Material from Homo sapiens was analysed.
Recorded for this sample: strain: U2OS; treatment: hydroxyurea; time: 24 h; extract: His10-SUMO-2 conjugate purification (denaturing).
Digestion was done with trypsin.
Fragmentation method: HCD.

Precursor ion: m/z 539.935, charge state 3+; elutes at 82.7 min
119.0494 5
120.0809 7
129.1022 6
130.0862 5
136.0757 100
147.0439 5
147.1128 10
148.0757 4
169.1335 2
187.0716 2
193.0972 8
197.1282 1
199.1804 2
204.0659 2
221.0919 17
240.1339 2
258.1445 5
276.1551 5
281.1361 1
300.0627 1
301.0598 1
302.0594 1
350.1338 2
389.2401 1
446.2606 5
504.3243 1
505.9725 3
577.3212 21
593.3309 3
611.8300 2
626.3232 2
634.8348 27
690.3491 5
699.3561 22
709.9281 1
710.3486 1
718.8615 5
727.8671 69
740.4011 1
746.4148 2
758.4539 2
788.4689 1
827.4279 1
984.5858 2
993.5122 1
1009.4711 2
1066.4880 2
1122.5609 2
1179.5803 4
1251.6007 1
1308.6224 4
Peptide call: YGEN(+0.98)GRLSFFGLEK
Est. probability: 99%
Modifications: deamidation on N4; Monoisotopic mass: 1616.7835 Da; Matched intensity: 85%; Protein's organism: Homo sapiens; Measured neutral mass: 1616.783 Da
Ions assigned: imm F (120.0809); y1-H2O (129.1022); y1-NH3 (130.0862); imm Y (136.0757); y1 (147.1128); internal-GE (187.0716); a2 (193.0972); b2 (221.0919); y2-H2O (258.1445); y2 (276.1551); b3 (350.1338); y3 (389.2401); y4 (446.2606); y10²⁺ (577.3212); y5 (593.3309); y11-NH3²⁺ (626.3232); y11²⁺ (634.8348); y12-H2O²⁺ (690.3491); y12²⁺ (699.3561); y13-H2O²⁺ (718.8615); y13²⁺ (727.8671); y6 (740.4011); y7 (827.4279)